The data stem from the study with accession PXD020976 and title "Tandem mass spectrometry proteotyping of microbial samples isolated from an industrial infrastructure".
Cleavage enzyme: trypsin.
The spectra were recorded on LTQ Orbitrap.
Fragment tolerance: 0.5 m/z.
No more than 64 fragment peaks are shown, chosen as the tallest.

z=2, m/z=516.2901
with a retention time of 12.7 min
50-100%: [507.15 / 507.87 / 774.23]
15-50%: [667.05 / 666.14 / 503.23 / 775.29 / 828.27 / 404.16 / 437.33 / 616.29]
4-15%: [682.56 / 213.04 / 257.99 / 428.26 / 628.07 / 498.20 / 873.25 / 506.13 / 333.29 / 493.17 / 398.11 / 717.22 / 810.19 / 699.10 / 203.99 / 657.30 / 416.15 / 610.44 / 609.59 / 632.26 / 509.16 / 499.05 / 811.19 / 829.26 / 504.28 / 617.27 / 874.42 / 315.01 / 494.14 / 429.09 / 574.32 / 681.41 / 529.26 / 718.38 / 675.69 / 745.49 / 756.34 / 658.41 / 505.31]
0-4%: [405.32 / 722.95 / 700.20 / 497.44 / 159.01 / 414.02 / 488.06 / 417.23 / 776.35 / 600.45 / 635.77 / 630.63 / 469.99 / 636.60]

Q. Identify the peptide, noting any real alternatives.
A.
1) TGVGTLVAEGK	99%

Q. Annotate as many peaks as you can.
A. 159.01 -> b(2), 203.99 -> y(2), 257.99 -> b(3), 398.11 -> b(5)-H2O, 404.16 -> y(4), 405.32 -> y(4) iso1, 416.15 -> b(5), 428.26 -> y(9)-H2O++, 437.33 -> y(9)++, 503.23 -> y(5), 504.28 -> y(5) iso1, 507.15 -> p-H2O++, 529.26 -> b(6), 616.29 -> y(6), 617.27 -> y(6) iso1, 628.07 -> b(7), 699.10 -> b(8), 717.22 -> y(7), 718.38 -> y(7) iso1, 756.34 -> y(8)-H2O, 774.23 -> y(8), 775.29 -> y(8) iso1, 810.19 -> b(9)-H2O, 811.19 -> b(9)-H2O iso1, 828.27 -> b(9), 829.26 -> b(9) iso1, 873.25 -> y(9), 874.42 -> y(9) iso1

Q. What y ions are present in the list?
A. y2, y4, y5, y6, y7, y8 and y9.

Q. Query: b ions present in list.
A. b2, b3, b5, b6, b7, b8 and b9.

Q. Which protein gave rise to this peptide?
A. 3-oxoacid CoA-transferase subunit A (scoA, A0A1C0XKU4, Ralstonia pickettii), residues 122 to 132.